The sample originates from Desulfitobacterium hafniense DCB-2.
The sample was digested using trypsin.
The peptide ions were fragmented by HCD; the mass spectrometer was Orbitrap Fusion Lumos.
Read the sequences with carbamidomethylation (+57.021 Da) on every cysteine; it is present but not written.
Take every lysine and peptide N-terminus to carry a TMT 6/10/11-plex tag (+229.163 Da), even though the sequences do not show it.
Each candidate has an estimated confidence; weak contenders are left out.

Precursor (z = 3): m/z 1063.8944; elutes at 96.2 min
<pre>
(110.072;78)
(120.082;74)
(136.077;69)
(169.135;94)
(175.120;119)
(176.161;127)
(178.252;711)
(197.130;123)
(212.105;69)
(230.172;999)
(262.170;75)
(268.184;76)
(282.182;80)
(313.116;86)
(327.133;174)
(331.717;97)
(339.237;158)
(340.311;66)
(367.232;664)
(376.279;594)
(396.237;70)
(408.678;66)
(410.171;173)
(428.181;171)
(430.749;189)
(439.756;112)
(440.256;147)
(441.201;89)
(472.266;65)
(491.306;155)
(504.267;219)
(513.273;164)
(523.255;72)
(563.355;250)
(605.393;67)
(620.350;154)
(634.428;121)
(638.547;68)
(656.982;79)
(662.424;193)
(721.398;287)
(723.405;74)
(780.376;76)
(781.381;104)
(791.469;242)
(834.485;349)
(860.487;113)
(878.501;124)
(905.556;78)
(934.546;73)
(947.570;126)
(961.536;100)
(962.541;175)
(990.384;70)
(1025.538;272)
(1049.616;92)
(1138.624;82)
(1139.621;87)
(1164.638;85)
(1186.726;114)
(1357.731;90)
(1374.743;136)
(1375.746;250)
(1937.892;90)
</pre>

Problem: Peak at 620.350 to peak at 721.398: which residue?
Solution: The interval measures 101.048 and matches threonine (T), residue mass 101.048.

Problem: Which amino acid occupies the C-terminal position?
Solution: Lysine [K].

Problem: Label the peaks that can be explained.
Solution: immonium H at 110.072, immonium F at 120.082, internal PV-CO at 169.135, internal PV at 197.130, internal PN at 212.105, intact tag at 230.172, b3++ at 282.182, internal PND at 327.133, b4++ at 331.717, a1 at 339.237, b1 at 367.232, y1 at 376.279, b5++ at 396.237, internal PNDT at 428.181, b6-H2O++ at 430.749, b6++ at 439.756, y2 at 491.306, b7-H2O++ at 504.267, b7++ at 513.273, b3 at 563.355, y3 at 620.350, a4 at 634.428, b4 at 662.424, y4 at 721.398, b5 at 791.469, y5 at 834.485, b6-H2O at 860.487, b6 at 878.501, y6 at 947.570, b7-CH4SO at 961.536, b7 at 1025.538, b8 at 1138.624, b8 isotope at 1139.621, y10 at 1374.743

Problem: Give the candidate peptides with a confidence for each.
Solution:
- HPVVESM(+15.99)LQDTSFVPNDTILTEDK (0.99)

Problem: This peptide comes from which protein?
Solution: DNA mismatch repair protein MutS (mutS, Q24X61), residues 583 to 606.

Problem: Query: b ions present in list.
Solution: b1, b3, b4, b5, b6, b7 and b8.

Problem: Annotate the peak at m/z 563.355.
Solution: The peak at m/z 563.355 belongs to b3, i.e. the first 3 residues (HPV), charge 1+.

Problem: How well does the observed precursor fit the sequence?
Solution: m/z calculated: 1063.8845. Resulting error: +9.3 ppm.